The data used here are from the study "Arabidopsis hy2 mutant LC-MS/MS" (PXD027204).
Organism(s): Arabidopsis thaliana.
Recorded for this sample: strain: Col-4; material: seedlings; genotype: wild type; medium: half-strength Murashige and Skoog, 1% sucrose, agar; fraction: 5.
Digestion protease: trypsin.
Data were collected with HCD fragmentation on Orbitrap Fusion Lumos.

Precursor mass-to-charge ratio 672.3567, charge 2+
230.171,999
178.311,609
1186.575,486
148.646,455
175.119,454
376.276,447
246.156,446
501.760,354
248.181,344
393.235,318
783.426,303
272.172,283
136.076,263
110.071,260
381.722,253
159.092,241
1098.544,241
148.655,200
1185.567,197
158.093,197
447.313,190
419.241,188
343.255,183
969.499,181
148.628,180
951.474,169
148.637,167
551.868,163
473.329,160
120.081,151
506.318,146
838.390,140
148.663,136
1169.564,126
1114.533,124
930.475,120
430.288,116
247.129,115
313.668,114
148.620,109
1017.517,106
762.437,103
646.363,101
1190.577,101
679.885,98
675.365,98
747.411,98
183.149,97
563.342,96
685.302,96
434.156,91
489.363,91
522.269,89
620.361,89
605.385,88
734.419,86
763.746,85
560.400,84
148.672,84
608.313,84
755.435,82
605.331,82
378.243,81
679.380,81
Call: (tmt)-YLGGYWEAR
Confidence: more likely than not
Other possibilities: (tmt)-YIGGYWEAR (less likely)
The sequence fits with Ile and with Leu.
Precursor neutral mass: 1342.699 Da
What each peak is for the leading candidate:
m/z 136.076: immonium Y
m/z 158.093: y1-NH3
m/z 159.092: immonium W
m/z 175.119: y1
m/z 230.171: whole tag
m/z 246.156: y2
m/z 393.235: b1
m/z 506.318: b2
m/z 563.342: b3
m/z 620.361: b4
m/z 755.435: a5
m/z 783.426: b5
m/z 838.390: y7
m/z 951.474: y8
m/z 969.499: b6
m/z 1098.544: b7